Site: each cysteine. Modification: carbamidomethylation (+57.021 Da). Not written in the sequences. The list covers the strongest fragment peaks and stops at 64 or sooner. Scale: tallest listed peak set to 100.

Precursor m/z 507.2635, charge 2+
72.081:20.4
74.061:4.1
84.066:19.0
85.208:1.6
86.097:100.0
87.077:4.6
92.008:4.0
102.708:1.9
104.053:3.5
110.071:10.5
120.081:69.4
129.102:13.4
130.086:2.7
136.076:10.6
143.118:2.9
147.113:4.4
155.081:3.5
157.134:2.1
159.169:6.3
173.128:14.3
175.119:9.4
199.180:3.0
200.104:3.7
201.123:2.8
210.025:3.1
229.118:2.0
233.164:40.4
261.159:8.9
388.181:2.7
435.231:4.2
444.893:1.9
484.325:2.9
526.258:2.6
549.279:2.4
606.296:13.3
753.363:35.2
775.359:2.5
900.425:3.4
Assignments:
y1+ +R: 175.119
y3+ +PY: 435.231
y4+ +N: 549.279
y5+ +G: 606.296
y6+ +F: 753.363
y7+ +F: 900.425
b2+ +LF: 261.159
a2+: 233.164
L/I immonium: 86.097
F immonium: 120.081
Y immonium: 136.076
Suggested sequence: LFFGNPYR, probability 0.99
Elemental formula: C50H68N12O11
Precursor error: -0.6 ppm
Matched intensity: 67%
Bonds covered: 6 of 7
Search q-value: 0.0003
Precursor neutral mass: 1012.512 Da

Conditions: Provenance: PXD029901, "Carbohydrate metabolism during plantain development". Species: Musa AAB Group. Fruit pulp proteomes of two plantain banana cultivars were followed from bunch emergence to maturity to study starch and sugar synthesis and breakdown. Five plants per cultivar were sampled repeatedly, one fruit per plant, at successive weeks after bunch emergence (6 to 12 weeks analysed by proteomics), combined with metabolite quantification and flux modelling. The sample: material: fruit pulp; extract: phenol extraction, ammonium acetate precipitation, tryptic digest. The proteins were cleaved with trypsin. Acquisition instrument: Q Exactive.